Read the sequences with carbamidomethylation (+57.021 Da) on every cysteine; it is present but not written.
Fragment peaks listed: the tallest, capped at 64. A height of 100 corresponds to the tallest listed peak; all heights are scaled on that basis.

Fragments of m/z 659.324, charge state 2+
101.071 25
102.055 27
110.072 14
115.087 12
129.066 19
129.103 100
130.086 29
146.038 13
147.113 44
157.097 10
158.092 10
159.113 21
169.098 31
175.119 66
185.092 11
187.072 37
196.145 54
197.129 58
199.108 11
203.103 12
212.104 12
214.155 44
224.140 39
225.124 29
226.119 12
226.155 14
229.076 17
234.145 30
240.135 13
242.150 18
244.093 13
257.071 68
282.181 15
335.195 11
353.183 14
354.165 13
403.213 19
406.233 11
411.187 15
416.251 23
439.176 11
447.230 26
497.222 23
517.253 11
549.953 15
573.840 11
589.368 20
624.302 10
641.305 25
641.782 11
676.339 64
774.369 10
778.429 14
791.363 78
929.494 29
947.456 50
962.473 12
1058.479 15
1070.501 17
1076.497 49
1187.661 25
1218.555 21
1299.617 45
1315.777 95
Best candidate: QLEGVDTQGTNR [confident, 99%]
Chemical formula: C52H88N18O22 | Share of listed intensity explained: 34% | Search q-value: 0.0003 | Taxon: Homo sapiens | Observed mass: 1316.633 Da | Residues whose order the peaks leave open: Q1-L2, G4-V5, T7-Q8, G9-N11
Fragment assignments: 175.119 y1, 447.230 y4, 676.339 y6, 791.363 y7, 947.456 y9, 1076.497 y10, 242.150 b2, 158.092 y1-NH3, 1058.479 y10-H2O, 224.140 b2-H2O, 225.124 b2-NH3, 353.183 b3-H2O, 354.165 b3-NH3, 411.187 b4-NH3, 624.302 b6-H2O, 101.071 a1, 214.155 a2, 102.055 E immonium

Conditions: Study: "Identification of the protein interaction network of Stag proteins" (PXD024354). This sample is of Homo sapiens origin. Recorded for this sample: strain: HCT116 RAD21-mAID-mClover OsTIR1; material: chromatin-bound protein immunoprecipitate. Peptides were produced with trypsin as the protease. The instrument used was Q Exactive. The software merged each recognised isotope cluster into one peak at charge 1.